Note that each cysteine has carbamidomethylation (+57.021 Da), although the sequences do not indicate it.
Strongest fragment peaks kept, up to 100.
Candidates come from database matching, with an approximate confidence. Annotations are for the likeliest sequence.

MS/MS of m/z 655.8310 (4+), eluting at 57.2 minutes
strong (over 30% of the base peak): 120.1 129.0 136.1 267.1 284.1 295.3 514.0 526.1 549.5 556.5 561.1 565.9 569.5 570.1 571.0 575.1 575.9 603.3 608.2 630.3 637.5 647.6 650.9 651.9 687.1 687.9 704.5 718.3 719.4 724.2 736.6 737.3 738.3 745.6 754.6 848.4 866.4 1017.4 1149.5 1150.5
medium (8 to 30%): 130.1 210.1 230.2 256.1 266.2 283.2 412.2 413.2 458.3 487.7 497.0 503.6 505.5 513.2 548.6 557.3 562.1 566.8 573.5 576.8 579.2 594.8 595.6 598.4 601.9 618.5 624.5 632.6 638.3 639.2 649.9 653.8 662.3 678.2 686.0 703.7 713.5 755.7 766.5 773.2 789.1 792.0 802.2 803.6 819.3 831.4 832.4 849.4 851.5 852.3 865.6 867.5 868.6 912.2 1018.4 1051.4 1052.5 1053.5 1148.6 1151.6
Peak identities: y5 at 579.2; y7 +GT at 737.3; y8 +Q[Deamidated] at 866.4; y9 +W at 1052.5; y10 +P at 1149.5; b8(2+) at 513.2; b11(2+) +IYA at 687.1; b12(2+) +V at 736.6; y6-H2O at 662.3; a1 or y1-H2O at 129.0; imm F at 120.1; imm Y at 136.1; y7 isotope at 738.3; y8 isotope at 867.5; y9 isotope at 1053.5; y10 isotope at 1150.5
What it could be:
1. RKAFCSFQIYAVPWQ[Deamidated]GTMTLSK	low
2. RKAFCSFQ[Deamidated]IYAVPWQGTMTLSK	very low
Species: Homo sapiens

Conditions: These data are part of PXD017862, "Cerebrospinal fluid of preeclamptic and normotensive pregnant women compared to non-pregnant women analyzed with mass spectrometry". Sample species: Homo sapiens. Recorded for this sample: material: cerebrospinal fluid. Digestion protease: trypsin. Recorded with HCD fragmentation (instrument: Orbitrap Fusion Lumos). Fragments were measured at unit resolution, so match them within 0.5 m/z.